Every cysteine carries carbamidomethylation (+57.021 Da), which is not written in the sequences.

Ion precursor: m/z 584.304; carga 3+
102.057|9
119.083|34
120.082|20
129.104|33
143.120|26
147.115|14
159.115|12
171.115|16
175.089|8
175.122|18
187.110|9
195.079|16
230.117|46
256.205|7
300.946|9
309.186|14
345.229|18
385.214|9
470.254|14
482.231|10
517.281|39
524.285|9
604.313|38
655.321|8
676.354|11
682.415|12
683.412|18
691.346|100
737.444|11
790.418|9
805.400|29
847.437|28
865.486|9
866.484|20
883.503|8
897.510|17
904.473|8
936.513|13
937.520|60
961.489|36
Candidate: KWFVDEVGVSSGDAVR
Certainty: 0.99
Not ruled out: n/a
PTMs: none
Source protein: HesB/YadR/YfhF family protein (RAK27_16580, A0AAW9K3B3)
Protein positions: 11-26
Protein's organism: Carnobacterium maltaromaticum
Annotated peaks: imm. E = 102.057, imm. F = 120.082, int. AV-CO = 143.120, int. VS-CO = 159.115, int. AV = 171.115, y1 = 175.122, int. VS = 187.110, y3 = 345.229, int. EVGV = 385.214, y5 = 517.281, y6 = 604.313, b5 = 676.354, y7 = 691.346, y8 = 790.418, b6 = 805.400, y9 = 847.437, b7 = 904.473, b8 = 961.489

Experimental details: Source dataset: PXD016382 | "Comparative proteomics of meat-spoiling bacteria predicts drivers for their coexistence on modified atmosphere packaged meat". Cells lysed in 8 M urea by bead beating, reduced (DTT), alkylated (chloroacetamide), trypsin digested, desalted; nanoLC C18 50 min gradient on Q Exactive HF-X, DDA, HCD, positive mode, label-free quantification. Sample details: material: bacterial cells; medium: meat simulation medium; time: exponential growth phase. Digestion enzyme: trypsin. Precursors were fragmented using HCD; instrument: Q Exactive HF-X.